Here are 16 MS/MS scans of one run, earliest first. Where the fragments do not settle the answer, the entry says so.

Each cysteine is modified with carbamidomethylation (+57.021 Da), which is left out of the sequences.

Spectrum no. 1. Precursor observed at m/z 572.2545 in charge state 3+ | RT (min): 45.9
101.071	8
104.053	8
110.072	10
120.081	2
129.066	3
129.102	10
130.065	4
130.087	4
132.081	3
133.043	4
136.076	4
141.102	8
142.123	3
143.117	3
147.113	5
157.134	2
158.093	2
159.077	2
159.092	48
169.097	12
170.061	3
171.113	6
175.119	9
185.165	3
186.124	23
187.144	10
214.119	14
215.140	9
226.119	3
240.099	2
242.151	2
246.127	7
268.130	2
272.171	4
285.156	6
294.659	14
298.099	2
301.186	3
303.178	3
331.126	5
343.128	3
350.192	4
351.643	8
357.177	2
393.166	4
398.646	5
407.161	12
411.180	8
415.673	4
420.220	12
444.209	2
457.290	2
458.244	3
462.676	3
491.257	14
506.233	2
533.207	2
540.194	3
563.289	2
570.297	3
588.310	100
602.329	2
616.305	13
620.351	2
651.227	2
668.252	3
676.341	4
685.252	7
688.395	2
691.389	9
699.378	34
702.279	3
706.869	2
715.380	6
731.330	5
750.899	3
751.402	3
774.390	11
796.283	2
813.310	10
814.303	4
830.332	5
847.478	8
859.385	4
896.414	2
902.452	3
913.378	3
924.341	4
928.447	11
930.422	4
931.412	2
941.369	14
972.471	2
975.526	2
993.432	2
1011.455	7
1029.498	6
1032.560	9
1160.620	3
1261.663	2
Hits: unassigned

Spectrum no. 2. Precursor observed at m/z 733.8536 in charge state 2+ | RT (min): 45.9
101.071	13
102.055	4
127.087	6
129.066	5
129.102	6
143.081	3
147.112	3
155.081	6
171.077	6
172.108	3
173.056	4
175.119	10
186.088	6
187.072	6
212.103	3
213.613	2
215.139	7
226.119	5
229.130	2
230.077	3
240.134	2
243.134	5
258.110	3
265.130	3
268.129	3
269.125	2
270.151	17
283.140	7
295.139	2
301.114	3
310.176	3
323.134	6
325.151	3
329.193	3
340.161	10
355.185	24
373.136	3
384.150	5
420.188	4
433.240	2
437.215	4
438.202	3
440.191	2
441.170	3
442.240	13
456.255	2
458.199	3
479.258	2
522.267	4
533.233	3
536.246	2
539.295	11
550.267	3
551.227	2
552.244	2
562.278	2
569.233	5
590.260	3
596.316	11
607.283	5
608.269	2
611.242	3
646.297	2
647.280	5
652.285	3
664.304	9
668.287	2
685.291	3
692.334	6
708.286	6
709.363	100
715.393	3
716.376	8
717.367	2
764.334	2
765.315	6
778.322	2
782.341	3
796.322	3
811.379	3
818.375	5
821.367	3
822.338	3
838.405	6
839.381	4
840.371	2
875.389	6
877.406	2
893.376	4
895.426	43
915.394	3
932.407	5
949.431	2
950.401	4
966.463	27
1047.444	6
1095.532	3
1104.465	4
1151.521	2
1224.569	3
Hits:
1. LEEGNLDEKEYK: 0.30
Fragment assignments: E immonium = 102.055; y1-H2O = 129.102; y1 = 147.112; a2 = 215.139; b2 = 243.134; y2 = 310.176; b11-NH3++ = 652.285; y6 = 811.379; y9 = 1095.532; y10 = 1224.569

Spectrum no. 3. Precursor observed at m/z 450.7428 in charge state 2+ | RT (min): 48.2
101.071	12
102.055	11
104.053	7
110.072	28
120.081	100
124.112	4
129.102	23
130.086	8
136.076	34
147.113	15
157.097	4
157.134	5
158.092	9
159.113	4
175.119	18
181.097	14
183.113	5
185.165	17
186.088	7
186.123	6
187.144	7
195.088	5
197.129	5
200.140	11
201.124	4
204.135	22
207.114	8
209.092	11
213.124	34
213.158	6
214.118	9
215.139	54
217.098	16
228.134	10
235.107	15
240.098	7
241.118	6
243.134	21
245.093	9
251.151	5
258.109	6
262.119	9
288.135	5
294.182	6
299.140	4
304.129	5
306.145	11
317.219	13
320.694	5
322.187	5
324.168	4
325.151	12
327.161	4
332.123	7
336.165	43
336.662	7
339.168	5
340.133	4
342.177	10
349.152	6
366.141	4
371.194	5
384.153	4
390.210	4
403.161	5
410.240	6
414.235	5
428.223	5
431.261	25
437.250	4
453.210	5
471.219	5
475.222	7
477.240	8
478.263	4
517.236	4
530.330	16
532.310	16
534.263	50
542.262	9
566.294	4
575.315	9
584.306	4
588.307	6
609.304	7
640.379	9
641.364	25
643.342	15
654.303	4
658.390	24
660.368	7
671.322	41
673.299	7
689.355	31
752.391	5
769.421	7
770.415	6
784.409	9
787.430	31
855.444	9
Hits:
1. KESTPPGGK: 0.60
Fragment assignments: E immonium = 102.055; y1-H2O = 129.102; y1-NH3 = 130.086; y1 = 147.113; y2-H2O = 186.123; y2 = 204.135; y5++ = 228.134; b2-NH3 = 241.118; b3-H2O = 327.161; y7 = 643.342

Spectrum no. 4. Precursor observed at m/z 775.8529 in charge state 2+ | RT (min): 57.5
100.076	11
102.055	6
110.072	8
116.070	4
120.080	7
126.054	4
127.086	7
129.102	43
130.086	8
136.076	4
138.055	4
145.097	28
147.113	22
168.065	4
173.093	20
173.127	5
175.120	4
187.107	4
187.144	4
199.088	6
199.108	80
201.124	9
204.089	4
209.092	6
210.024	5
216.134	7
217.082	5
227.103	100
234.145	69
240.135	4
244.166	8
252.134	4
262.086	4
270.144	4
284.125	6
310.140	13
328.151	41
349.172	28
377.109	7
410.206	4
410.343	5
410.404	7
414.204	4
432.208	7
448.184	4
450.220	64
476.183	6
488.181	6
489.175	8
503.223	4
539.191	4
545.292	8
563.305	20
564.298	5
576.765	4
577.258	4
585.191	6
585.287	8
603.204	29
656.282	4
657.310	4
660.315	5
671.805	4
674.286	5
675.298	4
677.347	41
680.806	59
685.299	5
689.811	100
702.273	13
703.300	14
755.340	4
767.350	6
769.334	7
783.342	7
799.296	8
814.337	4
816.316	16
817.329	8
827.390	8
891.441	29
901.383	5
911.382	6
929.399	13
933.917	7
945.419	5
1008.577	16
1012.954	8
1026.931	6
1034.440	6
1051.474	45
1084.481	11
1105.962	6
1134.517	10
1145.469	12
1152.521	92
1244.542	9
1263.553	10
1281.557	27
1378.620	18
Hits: no reliable match

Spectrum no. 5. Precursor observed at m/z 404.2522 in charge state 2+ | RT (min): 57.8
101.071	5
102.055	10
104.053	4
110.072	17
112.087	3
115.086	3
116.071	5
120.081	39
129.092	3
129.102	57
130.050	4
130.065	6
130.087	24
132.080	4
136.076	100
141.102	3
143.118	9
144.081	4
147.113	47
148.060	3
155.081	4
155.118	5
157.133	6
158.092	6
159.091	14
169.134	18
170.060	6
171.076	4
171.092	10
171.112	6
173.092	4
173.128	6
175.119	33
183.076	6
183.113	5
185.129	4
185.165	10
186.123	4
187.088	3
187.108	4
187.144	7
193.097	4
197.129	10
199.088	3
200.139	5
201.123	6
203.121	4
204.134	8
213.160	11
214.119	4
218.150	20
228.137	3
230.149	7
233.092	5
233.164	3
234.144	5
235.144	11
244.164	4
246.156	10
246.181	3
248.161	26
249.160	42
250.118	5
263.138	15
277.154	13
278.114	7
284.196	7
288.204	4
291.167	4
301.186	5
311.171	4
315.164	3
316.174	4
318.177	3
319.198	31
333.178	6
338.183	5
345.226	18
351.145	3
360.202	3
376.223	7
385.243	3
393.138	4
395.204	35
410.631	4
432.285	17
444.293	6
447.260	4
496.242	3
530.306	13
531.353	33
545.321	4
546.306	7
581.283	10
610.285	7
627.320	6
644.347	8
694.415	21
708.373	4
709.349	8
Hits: unidentified

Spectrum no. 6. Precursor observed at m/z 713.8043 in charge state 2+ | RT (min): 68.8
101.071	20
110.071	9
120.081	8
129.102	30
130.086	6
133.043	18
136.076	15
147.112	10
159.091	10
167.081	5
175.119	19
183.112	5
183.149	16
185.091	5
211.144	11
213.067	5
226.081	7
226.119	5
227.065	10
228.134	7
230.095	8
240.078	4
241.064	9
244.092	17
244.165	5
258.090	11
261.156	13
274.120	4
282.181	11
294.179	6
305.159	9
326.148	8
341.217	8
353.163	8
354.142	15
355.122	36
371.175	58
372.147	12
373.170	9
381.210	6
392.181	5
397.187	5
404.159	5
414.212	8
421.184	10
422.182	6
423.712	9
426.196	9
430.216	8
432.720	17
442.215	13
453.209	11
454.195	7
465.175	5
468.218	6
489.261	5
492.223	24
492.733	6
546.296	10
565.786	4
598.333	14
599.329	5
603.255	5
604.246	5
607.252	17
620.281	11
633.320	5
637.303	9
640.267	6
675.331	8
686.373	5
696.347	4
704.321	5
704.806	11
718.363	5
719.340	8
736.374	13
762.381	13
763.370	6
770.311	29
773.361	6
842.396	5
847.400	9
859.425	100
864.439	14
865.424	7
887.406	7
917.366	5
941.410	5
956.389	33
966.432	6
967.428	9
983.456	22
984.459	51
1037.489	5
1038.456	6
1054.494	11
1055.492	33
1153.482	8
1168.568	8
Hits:
1. QDQVWYDACNK: 0.99
Modifications: only the fixed ones | Molecular formula: C61H87N17O21S | Matched intensity: 33% | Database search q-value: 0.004 | Source protein: Uncharacterized protein (DPMN_171461, A0A9D4IFL1)
Fragment assignments: a1 = 101.071; y1-H2O = 129.102; y1-NH3 = 130.086; C(cam) immonium = 133.043; Y immonium = 136.076; y1 = 147.112; W immonium = 159.091; b2-H2O = 226.081; b2-NH3 = 227.065; b2 = 244.092; y2 = 261.156; b3-H2O = 354.142; b3-NH3 = 355.122; b3 = 372.147; y3-NH3 = 404.159; int. QVW = 414.212; y3 = 421.184; b4-H2O = 453.209; b4-NH3 = 454.195; int. WYD = 465.175; y4 = 492.223; y5 = 607.252; b5-NH3 = 640.267; precursor-H2O++ = 704.806; y6 = 770.311; b7-H2O = 917.366; y7 = 956.389
Another precursor seems to contribute: CPIAPNNNYSFK, 2+, precursor 712.84. Ions: b2 = 258.090; y2 = 294.179; b3 = 371.175; y3 = 381.210; y8 = 983.456; y9 = 1054.494

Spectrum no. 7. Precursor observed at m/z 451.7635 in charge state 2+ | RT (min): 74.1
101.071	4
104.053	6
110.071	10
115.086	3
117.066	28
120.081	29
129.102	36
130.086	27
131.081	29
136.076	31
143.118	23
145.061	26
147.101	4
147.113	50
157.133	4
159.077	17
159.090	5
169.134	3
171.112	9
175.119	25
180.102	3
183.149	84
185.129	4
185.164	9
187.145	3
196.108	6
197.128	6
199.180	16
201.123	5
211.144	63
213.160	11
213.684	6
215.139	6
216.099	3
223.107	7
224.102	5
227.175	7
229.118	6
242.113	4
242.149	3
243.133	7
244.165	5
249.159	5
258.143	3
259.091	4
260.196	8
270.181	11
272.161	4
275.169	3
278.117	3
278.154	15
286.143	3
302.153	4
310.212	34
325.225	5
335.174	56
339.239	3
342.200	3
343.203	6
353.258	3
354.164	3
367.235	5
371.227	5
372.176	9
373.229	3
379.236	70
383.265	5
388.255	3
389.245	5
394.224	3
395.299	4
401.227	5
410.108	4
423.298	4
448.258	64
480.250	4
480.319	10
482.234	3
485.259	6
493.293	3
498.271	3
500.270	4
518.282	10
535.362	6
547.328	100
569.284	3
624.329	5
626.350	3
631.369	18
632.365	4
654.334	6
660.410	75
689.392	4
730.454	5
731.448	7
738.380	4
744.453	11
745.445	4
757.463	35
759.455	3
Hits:
1. GSPLVIGMK via the M+1 peak: 0.90
Modifications: none | Molecular formula: C40H72N10O11S | Matched intensity: 65%
Fragment assignments: M immonium = 104.053; a2 = 117.066; y1-H2O = 129.102; y1-NH3 = 130.086; int. IG-CO = 143.118; b2 = 145.061; y1 = 147.113; int. IG = 171.112; int. PL-CO = 183.149; int. LV-CO = 185.164; int. PL = 211.144; int. LV = 213.160; b3-H2O = 224.102; b3 = 242.113; int. VIG = 270.181; y2 = 278.154; int. IGM = 302.153; int. PLV = 310.212; y3 = 335.174; y7++ = 379.236; int. LVIG = 383.265; int. PLVI = 423.298; y4 = 448.258; int. PLVIG = 480.319; y5 = 547.328; y6 = 660.410; y7 = 757.463

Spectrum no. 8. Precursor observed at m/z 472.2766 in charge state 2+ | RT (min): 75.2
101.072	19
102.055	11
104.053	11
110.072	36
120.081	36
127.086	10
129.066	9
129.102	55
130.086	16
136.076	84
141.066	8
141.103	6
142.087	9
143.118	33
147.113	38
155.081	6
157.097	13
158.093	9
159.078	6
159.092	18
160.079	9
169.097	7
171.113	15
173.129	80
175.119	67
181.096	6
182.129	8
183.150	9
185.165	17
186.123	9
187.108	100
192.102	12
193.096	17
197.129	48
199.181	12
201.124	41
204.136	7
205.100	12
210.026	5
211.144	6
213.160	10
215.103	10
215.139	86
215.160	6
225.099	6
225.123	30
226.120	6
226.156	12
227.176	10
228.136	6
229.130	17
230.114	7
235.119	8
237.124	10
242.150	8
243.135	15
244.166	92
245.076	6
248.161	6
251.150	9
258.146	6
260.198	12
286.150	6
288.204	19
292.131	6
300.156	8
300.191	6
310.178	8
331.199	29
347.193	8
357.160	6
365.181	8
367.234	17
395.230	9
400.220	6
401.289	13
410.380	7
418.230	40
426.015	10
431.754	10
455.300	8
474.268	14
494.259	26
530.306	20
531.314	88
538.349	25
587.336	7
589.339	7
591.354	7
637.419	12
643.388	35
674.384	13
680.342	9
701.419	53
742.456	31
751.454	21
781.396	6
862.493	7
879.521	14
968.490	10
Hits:
1. ELGILSPSK: 0.85
Modifications: none | Molecular formula: C42H74N10O14 | Matched intensity: 25% | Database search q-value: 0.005 | Source protein: C2H2-type domain-containing protein (DPMN_038802, A0A9D4RP06)
Fragment assignments: a1 = 102.055; y1-H2O = 129.102; y1-NH3 = 130.086; y1 = 147.113; a2 = 215.139; b2-H2O = 225.123; b2 = 243.135; b3 = 300.156; y3 = 331.199; b4-H2O = 395.230; y4-H2O = 400.220; y4 = 418.230; y5 = 531.314; y7 = 701.419

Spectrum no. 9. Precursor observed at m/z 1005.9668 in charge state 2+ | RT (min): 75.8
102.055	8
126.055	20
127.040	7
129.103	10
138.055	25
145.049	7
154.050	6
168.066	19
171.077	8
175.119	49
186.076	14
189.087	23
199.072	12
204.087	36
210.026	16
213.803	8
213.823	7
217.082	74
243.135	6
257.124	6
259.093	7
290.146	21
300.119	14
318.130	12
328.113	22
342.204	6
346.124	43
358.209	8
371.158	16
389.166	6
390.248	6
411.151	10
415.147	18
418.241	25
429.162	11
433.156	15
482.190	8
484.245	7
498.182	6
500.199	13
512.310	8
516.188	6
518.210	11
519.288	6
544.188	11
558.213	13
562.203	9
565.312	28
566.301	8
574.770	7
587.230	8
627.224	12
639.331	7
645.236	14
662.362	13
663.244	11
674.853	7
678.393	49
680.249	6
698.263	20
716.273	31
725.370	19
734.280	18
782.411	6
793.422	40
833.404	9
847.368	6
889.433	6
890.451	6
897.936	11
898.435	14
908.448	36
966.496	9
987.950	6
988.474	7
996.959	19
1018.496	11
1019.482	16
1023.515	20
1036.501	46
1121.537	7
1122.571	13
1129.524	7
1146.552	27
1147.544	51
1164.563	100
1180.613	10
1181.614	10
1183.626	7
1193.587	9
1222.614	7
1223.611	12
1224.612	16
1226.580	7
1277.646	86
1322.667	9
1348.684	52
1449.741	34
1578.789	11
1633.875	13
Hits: not identified

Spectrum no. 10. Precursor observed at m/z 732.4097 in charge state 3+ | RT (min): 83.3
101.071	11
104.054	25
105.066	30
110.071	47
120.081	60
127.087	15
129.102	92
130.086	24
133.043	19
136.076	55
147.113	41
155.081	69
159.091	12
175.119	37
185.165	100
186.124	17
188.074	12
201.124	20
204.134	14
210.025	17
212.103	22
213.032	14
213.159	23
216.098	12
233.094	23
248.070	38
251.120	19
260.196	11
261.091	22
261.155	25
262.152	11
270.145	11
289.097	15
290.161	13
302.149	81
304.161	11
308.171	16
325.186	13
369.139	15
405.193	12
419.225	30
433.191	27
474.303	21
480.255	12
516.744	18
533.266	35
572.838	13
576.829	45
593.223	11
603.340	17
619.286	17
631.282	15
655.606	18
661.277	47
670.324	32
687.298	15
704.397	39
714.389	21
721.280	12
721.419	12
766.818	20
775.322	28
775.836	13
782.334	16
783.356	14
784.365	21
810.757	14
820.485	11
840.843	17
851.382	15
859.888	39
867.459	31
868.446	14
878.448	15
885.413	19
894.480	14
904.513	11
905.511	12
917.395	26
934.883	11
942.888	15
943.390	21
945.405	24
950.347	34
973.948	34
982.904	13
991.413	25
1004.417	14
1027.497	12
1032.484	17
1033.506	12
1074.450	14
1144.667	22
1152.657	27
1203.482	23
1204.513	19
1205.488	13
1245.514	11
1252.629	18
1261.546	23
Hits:
1. GIHTAVDASKAPNIVFDAIKK: 0.75
Fragment assignments: H immonium = 110.071; F immonium = 120.081; y1-H2O = 129.102; y1-NH3 = 130.086; y1 = 147.113; b6++ = 290.161; b3 = 308.171; b5 = 480.255; y10++ = 572.838; y6-NH3 = 704.397; y6 = 721.419; y7 = 820.485; y10 = 1144.667
Another precursor seems to contribute: VIPGFMCQGGDFTNHNGTGGK, 3+, precursor 731.99. Ions: y2 = 204.134; b2 = 213.159; y3 = 261.155; y5 = 419.225; y6 = 533.266; y7 = 670.324; y8 = 784.365; y9 = 885.413; y10 = 1032.484; y13 = 1261.546

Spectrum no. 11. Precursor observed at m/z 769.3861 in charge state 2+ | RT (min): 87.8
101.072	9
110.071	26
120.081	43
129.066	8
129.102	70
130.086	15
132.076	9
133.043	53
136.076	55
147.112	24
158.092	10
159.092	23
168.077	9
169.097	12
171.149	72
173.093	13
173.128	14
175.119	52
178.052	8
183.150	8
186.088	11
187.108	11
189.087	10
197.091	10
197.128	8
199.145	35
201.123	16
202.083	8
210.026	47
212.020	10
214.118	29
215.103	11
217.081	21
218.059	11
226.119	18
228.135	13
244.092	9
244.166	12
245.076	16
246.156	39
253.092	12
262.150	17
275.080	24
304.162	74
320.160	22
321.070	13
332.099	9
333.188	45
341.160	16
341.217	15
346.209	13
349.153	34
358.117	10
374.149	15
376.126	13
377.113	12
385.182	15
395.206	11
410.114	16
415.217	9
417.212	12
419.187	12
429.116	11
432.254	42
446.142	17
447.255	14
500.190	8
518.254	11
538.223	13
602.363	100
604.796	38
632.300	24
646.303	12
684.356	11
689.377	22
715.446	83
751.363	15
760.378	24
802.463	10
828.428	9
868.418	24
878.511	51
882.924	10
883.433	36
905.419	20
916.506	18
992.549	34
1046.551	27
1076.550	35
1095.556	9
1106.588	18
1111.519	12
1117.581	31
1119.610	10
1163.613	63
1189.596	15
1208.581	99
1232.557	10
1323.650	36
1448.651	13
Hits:
1. QGYICNIELTAGAK: 0.90
Modifications: only the fixed ones | Molecular formula: C66H108N18O22S | Matched intensity: 19% | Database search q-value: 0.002 | Source protein: C-type lectin domain-containing protein (DPMN_015801, A0A9D4NBP5)
Fragment assignments: a1 = 101.072; y1-H2O = 129.102; y1-NH3 = 130.086; C(cam) immonium = 133.043; Y immonium = 136.076; y1 = 147.112; a2 = 158.092; b2-H2O = 168.077; b2 = 186.088; y2-NH3 = 201.123; y4 = 346.209; b3 = 349.153; y5 = 447.255; y7 = 689.377; precursor-H2O++ = 760.378; y8 = 802.463; y9 = 916.506; y10 = 1076.550

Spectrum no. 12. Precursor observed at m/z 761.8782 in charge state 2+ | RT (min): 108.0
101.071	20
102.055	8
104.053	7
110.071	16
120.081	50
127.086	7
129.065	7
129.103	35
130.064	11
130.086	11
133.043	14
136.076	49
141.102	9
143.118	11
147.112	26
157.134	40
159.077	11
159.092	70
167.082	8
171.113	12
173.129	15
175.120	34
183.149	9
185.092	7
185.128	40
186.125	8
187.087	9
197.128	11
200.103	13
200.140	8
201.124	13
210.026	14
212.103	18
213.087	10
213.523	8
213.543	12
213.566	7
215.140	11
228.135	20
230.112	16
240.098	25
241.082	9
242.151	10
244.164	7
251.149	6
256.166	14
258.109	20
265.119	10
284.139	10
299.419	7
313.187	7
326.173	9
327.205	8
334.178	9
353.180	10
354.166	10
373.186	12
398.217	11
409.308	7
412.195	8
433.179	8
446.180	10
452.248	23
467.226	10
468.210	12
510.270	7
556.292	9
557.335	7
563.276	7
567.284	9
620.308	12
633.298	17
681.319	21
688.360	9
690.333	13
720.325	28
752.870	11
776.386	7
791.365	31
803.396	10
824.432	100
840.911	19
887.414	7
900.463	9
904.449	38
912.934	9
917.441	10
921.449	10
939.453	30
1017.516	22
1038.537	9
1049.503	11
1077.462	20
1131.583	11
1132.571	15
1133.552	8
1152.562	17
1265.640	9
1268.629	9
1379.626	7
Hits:
1. QEINVDPFQTGFK: 0.99
Modifications: none | Molecular formula: C69H103N17O22 | Matched intensity: 34% | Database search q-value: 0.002 | Source protein: RHD domain-containing protein (DPMN_096311, A0A9D4L9H9)
Fragment assignments: a1 = 101.071; E immonium = 102.055; F immonium = 120.081; y1-H2O = 129.103; y1-NH3 = 130.086; y1 = 147.112; a2 = 230.112; b2-H2O = 240.098; b2-NH3 = 241.082; b2 = 258.109; y3-NH3 = 334.178; b3-H2O = 353.180; b3-NH3 = 354.166; int. PFQ = 373.186; y4 = 452.248; b4-H2O = 467.226; b4-NH3 = 468.210; y5-NH3 = 563.276; b5-NH3 = 567.284; b6-H2O = 681.319; precursor-H2O++ = 752.870; y7 = 824.432; y8-H2O = 921.449; y8 = 939.453; y9 = 1038.537; y10 = 1152.562; y11 = 1265.640

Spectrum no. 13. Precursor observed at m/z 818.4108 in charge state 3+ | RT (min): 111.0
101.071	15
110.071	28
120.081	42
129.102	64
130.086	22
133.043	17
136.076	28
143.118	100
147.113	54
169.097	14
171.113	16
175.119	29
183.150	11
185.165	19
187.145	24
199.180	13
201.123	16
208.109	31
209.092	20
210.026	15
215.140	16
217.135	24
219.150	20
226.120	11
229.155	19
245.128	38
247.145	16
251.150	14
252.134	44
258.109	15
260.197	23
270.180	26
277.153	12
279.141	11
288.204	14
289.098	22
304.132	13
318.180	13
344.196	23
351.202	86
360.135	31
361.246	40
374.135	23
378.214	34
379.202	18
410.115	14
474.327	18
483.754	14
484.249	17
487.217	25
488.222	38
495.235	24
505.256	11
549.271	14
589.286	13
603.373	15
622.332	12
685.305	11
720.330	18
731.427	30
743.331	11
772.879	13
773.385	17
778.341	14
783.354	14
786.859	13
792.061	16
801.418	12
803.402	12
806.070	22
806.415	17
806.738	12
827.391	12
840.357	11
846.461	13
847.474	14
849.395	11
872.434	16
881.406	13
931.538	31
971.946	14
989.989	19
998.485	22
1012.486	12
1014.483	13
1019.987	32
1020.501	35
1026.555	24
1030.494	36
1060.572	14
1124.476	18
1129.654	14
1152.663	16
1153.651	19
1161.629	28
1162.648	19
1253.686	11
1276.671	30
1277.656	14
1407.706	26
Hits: none found

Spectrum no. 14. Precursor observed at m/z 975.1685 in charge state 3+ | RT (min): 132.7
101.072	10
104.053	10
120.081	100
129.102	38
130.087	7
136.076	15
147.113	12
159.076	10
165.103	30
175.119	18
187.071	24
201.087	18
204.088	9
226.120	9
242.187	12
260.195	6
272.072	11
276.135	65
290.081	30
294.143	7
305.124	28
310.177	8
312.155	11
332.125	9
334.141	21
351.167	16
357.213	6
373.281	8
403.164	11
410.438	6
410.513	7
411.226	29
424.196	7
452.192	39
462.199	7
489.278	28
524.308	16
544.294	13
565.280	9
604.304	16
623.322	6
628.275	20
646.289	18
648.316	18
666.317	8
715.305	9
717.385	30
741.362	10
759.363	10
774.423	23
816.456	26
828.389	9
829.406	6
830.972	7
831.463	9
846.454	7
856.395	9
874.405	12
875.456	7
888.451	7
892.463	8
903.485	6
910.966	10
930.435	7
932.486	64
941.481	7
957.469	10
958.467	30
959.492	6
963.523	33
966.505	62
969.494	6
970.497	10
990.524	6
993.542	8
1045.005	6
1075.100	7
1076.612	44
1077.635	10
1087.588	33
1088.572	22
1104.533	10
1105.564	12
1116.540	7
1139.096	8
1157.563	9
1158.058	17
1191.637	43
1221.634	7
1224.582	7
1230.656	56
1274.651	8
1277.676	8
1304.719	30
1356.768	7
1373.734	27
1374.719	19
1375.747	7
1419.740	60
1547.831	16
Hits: no reliable match

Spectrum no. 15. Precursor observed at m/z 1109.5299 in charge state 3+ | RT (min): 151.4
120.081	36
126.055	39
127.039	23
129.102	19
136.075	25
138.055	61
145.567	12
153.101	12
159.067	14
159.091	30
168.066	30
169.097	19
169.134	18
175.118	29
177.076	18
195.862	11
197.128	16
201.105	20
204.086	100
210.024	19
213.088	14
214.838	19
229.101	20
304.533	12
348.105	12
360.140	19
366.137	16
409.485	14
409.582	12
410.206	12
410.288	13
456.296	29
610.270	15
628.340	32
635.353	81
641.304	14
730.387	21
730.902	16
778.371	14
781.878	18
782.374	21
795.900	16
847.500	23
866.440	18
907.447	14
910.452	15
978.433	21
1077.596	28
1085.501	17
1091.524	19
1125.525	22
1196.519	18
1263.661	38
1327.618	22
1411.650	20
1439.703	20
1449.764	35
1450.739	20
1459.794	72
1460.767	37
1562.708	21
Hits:
1. NDKSYWLSTNAPMPMMPVGETEIVPYISR: 0.90
Modifications: none | Molecular formula: C148H228N36O45S3 | Matched intensity: 28% | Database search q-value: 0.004 | Source protein: Collagen IV NC1 domain-containing protein (DPMN_136098, A0A9D4G366)
Fragment assignments: Y immonium = 136.075; W immonium = 159.091; y1 = 175.118; int. MPM = 360.140; y5 = 635.353; y13++ = 730.387; y14++ = 795.900; y7 = 847.500; b7 = 907.447; y9 = 1077.596; b20++ = 1125.525; y11 = 1263.661; y13 = 1459.794

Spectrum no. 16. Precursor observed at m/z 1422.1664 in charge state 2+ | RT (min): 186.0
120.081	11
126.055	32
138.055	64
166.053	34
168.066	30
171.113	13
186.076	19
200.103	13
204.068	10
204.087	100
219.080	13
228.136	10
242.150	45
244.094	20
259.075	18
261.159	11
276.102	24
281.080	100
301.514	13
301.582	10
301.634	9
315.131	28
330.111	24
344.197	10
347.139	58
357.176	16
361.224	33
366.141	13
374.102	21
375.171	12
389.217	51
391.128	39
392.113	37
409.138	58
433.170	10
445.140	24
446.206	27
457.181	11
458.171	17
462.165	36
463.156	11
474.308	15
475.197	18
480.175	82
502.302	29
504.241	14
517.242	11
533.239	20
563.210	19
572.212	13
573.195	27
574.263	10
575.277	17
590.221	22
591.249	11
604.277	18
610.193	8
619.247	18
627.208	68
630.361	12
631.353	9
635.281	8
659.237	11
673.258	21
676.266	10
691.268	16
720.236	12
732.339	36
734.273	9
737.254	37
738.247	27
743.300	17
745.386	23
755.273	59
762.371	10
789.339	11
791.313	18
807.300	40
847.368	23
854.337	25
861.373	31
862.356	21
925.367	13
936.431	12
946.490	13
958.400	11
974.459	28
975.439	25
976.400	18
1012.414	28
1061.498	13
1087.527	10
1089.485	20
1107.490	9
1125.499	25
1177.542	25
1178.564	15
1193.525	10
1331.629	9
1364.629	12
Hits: no reliable match

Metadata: Material from Dreissena rostriformis bugensis was analysed. Sample details: material: digestive gland. Protein digestion was performed with trypsin. The instrument in this experiment was Q Exactive HF-X.